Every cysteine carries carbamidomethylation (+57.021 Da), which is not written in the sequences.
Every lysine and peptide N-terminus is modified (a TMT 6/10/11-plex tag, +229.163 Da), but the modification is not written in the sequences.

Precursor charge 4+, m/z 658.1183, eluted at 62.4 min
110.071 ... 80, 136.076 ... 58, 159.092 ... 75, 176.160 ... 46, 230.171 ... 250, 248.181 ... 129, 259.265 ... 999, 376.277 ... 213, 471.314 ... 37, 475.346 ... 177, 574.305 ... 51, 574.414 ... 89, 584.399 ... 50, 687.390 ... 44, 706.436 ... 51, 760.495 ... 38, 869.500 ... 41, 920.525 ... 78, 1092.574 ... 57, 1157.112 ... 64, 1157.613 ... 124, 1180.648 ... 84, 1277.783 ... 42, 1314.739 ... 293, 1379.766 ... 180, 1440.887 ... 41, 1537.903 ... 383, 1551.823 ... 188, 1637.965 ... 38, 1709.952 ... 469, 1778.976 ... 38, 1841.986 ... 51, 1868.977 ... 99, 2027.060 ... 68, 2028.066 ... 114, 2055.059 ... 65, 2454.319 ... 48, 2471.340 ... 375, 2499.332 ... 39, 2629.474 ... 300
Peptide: KEYWKDGN[Deamidated]CWVVK (near certain)
Monoisotopic mass: 2628.4546 Da; Explained intensity: 39%; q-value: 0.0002; Species: Bacillus subtilis
Annotation: {"376.277": "y1", "475.346": "y2", "574.414": "y3", "760.495": "y4", "920.525": "y5", "1092.574": "y7", "1537.903": "b6", "1709.952": "b8", "2629.474": "parent", "136.076": "immonium Y", "159.092": "immonium W", "230.171": "tag ion"}

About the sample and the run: The sample material stems from Bacillus subtilis PY79. Experimental condition: strain: PY79; material: mature spores; extract: high pH reversed-phase peptide fraction; fraction: 6. Protein cleavage by trypsin. Which instrument? Orbitrap Fusion.